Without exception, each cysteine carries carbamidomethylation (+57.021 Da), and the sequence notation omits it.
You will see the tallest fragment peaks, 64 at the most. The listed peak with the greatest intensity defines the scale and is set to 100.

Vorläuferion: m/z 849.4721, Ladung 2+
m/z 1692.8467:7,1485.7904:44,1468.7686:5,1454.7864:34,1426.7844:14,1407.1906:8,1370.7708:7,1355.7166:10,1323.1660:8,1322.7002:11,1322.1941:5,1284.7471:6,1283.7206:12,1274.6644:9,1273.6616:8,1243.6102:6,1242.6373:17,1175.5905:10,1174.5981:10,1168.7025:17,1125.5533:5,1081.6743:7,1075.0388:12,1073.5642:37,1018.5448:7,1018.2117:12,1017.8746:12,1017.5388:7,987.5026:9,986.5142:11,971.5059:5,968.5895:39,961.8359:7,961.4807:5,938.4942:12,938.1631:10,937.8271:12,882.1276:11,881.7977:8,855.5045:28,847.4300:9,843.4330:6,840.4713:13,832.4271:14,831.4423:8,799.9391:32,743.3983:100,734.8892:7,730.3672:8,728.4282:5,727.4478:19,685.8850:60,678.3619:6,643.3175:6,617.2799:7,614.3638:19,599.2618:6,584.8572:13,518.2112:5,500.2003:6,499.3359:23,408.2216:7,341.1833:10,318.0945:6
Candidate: VLN[Deamidated]SDSILQIDRVPK, confident, 99%
Calculated mass: 1696.9360 Da; Error: -3.7 ppm; Backbone bonds with an ion: 13 of 14; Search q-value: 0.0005; Measured neutral mass: 1696.930 Da
Ion assignments:
* 743.3983 = y13++
* 685.8850 = y12++
* 1485.7904 = y13
* 968.5895 = y8
* 1454.7864 = b13
* 799.9391 = y14++
* 855.5045 = y7
* 499.3359 = y4
* 727.4478 = y6
* 614.3638 = y5
* 1168.7025 = y10
* 1426.7844 = a13
* 840.4713 = prec-H2O++
* 584.8572 = y10++
* 1283.7206 = y11
* 1355.7166 = b12
* 730.3672 = b7
* 734.8892 = y13-NH3++
* 1370.7708 = y12
* 1081.6743 = y9
* 617.2799 = b6
* 599.2618 = b6-H2O
* 678.3619 = b12++
* 318.0945 = internal-N[Deamidated]SD
* 971.5059 = b9
* 1468.7686 = y13-NH3

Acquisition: The sample was obtained from Myxococcus xanthus. Sample conditions: material: cells; treatment: biotin 100 µM and cephalexin 35 µg/ml; time: 4 h; medium: 1% CTT liquid medium; extract: streptavidin enrichment of biotinylated proteins, on-bead tryptic digest. The proteins underwent trypsin digestion. The measurements used Orbitrap Exploris 480 as the mass spectrometer and HCD for fragmentation.